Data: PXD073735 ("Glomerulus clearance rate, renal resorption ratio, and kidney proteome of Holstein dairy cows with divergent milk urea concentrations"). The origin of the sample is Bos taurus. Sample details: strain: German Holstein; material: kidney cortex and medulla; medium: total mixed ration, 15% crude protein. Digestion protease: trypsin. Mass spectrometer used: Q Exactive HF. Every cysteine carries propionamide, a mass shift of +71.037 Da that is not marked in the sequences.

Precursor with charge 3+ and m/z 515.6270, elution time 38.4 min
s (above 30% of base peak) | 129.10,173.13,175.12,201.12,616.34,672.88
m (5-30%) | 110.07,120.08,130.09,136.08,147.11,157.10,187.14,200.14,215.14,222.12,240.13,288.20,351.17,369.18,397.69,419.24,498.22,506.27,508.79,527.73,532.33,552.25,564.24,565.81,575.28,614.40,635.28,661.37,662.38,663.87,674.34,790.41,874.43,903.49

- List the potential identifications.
  SLLTNLDEVKKER, probability 0.99

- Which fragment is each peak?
  175.12 y1
903.49 y7
508.79 y8²⁺
565.81 y9²⁺
616.34 y10²⁺
672.88 y11²⁺
201.12 b2
663.87 y11-H2O²⁺
173.13 a2